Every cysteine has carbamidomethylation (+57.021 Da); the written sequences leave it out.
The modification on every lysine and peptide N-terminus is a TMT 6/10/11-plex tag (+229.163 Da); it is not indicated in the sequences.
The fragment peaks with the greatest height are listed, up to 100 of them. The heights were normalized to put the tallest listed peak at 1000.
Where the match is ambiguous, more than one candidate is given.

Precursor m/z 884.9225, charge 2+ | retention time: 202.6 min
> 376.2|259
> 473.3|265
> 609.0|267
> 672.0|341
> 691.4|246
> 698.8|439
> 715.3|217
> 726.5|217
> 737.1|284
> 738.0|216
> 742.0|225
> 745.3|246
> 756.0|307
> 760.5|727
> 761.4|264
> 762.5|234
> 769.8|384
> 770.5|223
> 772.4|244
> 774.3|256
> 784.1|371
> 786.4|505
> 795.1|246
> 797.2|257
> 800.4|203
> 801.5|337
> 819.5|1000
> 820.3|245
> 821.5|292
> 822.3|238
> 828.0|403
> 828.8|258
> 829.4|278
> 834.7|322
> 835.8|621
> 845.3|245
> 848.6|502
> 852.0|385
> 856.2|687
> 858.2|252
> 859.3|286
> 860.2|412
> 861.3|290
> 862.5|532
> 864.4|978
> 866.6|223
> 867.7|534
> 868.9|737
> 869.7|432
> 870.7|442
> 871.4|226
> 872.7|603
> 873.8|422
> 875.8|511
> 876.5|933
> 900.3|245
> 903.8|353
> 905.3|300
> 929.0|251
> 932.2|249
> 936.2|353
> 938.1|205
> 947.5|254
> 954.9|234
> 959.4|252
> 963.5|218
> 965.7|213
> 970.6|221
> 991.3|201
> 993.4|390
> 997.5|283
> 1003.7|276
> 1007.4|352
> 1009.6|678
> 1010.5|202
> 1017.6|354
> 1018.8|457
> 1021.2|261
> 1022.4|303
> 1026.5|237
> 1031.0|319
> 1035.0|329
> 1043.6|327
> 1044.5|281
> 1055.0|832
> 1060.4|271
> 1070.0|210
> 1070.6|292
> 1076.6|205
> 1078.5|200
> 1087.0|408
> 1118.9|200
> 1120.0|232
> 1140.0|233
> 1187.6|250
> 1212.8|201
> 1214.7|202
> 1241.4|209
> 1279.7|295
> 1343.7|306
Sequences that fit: no confident match
Measured neutral mass: 1767.830 Da

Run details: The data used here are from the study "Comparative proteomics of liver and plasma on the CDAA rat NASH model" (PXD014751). The sample comes from Rattus norvegicus. Recorded for this sample: strain: Han Wistar (RjHan:WI); time: 12 weeks on diet; diet: CDAA and CSAA animals mixed in one TMT plex. The enzyme used for digestion was trypsin. Mass spectrometer Orbitrap Fusion Lumos, fragmentation CID. MS2 resolution: low (0.5 m/z tolerance).